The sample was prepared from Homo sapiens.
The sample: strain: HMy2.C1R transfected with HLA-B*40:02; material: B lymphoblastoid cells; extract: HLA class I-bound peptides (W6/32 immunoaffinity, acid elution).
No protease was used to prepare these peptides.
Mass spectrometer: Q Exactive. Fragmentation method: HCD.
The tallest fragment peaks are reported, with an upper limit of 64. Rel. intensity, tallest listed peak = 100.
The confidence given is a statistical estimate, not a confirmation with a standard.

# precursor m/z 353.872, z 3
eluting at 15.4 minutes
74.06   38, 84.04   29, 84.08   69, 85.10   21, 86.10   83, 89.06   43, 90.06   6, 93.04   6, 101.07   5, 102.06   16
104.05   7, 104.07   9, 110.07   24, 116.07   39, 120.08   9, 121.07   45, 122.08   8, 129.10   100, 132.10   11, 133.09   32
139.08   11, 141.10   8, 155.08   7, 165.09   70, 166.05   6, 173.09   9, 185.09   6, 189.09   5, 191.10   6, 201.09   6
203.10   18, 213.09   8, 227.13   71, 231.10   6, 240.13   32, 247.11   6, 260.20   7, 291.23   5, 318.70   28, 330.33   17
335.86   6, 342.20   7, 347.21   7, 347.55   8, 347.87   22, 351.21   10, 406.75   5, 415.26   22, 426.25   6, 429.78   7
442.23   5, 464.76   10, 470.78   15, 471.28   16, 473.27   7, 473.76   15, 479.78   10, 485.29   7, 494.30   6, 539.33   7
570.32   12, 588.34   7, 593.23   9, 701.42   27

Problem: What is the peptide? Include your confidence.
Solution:
1. TEKPSKEKL (99%)

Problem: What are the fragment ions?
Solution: 74.06 (a1), 84.04 (imm(E-H2O)), 84.08 (imm(K-NH3)), 86.10 (imm(L/I)), 102.06 (imm(E)), 132.10 (y1), 203.10 (a2), 213.09 (b2-H2O), 231.10 (b2), 260.20 (y2), 347.87 (parent-H2O 3+), 351.21 (y6 2+), 406.75 (y7-NH3 2+), 415.26 (y7 2+), 442.23 (int. EKPS), 464.76 (b8 2+), 470.78 (y8-H2O 2+), 471.28 (y8-H2O 2+ isotope), 473.27 (int. SKEK), 479.78 (y8 2+), 570.32 (int. PSKEK), 701.42 (y6)